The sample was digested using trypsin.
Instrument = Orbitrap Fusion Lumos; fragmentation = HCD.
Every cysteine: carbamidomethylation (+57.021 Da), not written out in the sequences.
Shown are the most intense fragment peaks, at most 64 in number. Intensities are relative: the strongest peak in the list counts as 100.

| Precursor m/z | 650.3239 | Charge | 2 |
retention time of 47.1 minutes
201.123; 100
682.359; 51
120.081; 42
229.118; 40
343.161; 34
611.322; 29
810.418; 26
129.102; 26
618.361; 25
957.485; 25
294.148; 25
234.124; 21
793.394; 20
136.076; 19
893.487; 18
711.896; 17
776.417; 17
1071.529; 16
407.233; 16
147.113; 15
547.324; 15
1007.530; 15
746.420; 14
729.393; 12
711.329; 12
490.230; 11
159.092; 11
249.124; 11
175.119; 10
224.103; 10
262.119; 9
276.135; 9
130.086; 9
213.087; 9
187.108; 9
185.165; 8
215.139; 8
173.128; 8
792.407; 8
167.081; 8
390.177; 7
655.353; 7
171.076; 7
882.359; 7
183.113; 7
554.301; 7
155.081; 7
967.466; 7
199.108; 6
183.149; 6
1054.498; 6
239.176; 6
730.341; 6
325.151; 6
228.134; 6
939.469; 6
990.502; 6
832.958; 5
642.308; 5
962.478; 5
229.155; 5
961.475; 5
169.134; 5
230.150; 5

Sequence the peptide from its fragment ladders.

The precursor appears at m/z 650.3239 with charge 2+; its neutral mass is 1298.633 Da.

In the y series, reading runs from the C-terminus and begins at water plus a proton (19.018):
y1 147.113: +128.095 = K
y2 294.148: +147.035 = M(+15.99)
y3 407.233: +113.085 = L/I
y4 554.301: +147.068 = F
y5 611.322: +57.021 = G
y6 682.359: +71.037 = A
y7 810.418: +128.059 = Q
y8 957.485: +147.067 = F
y9 1071.529: +114.044 = N
Gap between the last y ion and the whole peptide (MH+): 228.11 = a gap that fits D + L/I, or E + V, or M + P (order open)

b series read N-terminus first; origin at a proton (1.007):
b2 229.118: +228.111 = a gap that fits D + L/I, or E + V, or M + P (order open)
b3 343.161: +114.043 = N
b4 490.230: +147.069 = F

The steps fix [gap 228.111]NFQAGFLM(+15.99)K, where a mass stands for residues that they leave open. I and L are not distinguished.

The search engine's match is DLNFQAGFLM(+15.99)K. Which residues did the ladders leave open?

- DL: calculated 228.111, observed 228.111
Total: 1298.633 Da calculated, 1298.633 Da from the precursor.

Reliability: confident
Peak labels: 147.113: y1, 294.148: y2, 407.233: y3, 554.301: y4, 611.322: y5, 682.359: y6, 810.418: y7, 957.485: y8, 1071.529: y9, 229.118: b2, 343.161: b3, 490.230: b4, 129.102: y1-H2O, 130.086: y1-NH3, 230.150: y2-CH4SO, 276.135: y2-H2O, 547.324: y5-CH4SO, 618.361: y6-CH4SO, 746.420: y7-CH4SO, 793.394: y7-NH3, 893.487: y8-CH4SO, 1007.530: y9-CH4SO, 1054.498: y9-NH3, 325.151: b3-H2O, 201.123: a2, 228.134: int LN, 234.124: int NF-CO, 262.119: int NF, 390.177: int NFQ, 120.081: imm F